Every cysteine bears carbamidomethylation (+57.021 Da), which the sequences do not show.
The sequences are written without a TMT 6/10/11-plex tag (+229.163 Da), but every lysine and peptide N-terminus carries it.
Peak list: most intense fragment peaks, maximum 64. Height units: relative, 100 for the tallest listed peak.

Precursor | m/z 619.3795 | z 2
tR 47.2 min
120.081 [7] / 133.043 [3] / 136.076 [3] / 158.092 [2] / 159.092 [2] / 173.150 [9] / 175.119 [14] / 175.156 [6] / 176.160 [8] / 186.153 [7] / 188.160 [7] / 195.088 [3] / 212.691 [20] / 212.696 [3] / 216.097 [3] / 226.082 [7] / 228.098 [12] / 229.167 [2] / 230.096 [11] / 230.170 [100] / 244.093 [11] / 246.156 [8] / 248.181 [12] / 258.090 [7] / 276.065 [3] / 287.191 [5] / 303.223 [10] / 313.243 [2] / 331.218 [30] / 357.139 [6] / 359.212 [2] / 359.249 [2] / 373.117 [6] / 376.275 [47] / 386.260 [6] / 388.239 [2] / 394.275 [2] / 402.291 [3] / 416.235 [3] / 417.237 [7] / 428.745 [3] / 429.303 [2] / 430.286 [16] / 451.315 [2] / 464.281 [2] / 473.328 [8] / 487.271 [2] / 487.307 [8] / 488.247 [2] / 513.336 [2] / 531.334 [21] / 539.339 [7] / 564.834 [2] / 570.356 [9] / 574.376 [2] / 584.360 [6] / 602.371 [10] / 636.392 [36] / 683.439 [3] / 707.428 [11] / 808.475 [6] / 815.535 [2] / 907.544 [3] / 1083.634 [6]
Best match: TVTAPYK
Estimated probability: 99%
PTMs: only the fixed ones; Error: -3.2 ppm; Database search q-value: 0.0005; Organism: Mus musculus; Residues whose order the peaks leave open: none
Fragment assignments:
mz,ion
230.170,whole tag
376.275,y1
636.392,y3
331.218,b1
531.334,b3
430.286,b2
707.428,y4
303.223,a1
602.371,b4
539.339,y2
584.360,b4-H2O
808.475,y5
907.544,y6
136.076,immonium Y
402.291,a2
574.376,a4
359.249,y1-NH3

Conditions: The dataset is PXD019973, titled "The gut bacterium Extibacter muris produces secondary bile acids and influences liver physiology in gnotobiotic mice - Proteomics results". This one is from Mus musculus. Mice were colonized from birth with the minimal microbiota Oligo-MM with or without Extibacter muris and fed a low-fat or high-fat diet for eight weeks. Liver proteomes were measured by TMT-labelled untargeted proteomics to assess the effect of E. muris colonization. Sample conditions: material: liver. The protease here was trypsin. Instrument for these spectra: Q Exactive HF.